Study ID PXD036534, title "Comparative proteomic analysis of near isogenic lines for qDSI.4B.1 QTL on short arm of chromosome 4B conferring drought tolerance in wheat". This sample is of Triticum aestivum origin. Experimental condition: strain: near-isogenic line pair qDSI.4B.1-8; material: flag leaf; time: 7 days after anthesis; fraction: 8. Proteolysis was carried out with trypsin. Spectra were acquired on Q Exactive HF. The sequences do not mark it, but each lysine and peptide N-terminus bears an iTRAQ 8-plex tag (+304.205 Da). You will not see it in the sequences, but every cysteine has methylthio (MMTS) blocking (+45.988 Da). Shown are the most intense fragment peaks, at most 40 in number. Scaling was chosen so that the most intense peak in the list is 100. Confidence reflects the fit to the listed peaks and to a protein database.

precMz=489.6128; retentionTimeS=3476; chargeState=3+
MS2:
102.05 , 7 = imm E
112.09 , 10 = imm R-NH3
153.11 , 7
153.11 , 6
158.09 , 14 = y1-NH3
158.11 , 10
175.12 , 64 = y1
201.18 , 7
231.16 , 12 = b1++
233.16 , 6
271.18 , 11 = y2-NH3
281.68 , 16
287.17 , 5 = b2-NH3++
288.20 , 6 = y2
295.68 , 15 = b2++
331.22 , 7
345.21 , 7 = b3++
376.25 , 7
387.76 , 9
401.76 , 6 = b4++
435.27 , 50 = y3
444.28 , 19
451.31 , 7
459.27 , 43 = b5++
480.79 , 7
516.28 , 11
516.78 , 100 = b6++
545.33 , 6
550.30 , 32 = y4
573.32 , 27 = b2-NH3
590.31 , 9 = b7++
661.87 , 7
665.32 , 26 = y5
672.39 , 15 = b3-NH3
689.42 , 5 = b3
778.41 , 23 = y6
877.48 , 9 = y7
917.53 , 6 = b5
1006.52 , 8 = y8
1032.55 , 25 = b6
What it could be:
1) REVLDDFLR (99%)
PTMs: only the fixed ones; Precursor error: -2.0 ppm; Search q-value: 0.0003; Neutral mass: 1465.817 Da; Order not fixed by the main ion series: none